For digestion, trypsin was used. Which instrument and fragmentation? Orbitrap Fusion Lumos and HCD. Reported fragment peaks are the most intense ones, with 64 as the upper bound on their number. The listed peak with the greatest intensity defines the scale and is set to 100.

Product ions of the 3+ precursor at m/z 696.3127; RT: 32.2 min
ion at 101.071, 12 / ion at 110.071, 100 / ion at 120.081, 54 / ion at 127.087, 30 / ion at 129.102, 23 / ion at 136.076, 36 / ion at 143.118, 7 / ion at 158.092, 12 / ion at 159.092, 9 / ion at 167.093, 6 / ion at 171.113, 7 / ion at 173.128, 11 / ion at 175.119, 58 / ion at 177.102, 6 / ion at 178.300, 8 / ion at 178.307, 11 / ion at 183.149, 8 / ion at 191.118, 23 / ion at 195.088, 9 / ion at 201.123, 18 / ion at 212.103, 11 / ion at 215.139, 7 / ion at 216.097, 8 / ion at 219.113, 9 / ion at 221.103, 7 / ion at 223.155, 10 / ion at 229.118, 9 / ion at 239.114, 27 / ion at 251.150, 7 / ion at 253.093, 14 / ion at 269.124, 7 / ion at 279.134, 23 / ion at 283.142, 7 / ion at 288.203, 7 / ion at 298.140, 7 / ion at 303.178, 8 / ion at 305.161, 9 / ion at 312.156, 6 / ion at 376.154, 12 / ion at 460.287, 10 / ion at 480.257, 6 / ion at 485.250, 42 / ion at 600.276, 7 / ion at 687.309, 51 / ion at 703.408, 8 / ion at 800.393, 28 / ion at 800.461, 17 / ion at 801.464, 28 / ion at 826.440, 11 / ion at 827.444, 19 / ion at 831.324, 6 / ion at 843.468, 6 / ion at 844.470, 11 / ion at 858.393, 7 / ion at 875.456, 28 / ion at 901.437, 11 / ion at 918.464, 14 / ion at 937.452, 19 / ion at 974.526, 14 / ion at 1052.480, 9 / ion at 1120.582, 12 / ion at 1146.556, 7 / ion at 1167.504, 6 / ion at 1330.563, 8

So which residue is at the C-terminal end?
R (arginine).

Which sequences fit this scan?
* AFTHTAQYDDHISDYFR | 0.99

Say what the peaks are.
imm Q = 101.071, imm H = 110.071, imm F = 120.081, imm Y = 136.076, y1-NH3 = 158.092, internal IS-CO = 173.128, y1 = 175.119, a2 = 191.118, internal IS = 201.123, b2 = 219.113, internal TH-H2O = 221.103, internal HI-CO = 223.155, internal TH = 239.114, internal HI = 251.150, internal DH = 253.093, y2-NH3 = 305.161, y3 = 485.250, y4 = 600.276, y5 = 687.309, y6 = 800.393, y7 = 937.452, y8 = 1052.480, y9 = 1167.504, y10 = 1330.563

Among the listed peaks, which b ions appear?
b2.

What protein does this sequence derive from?
Bifunctional purine biosynthesis protein ATIC (O3P69_017433, A0AAW0TWC8), residues 179 to 195.

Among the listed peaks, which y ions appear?
y1, y3, y4, y5, y6, y7, y8, y9 and y10.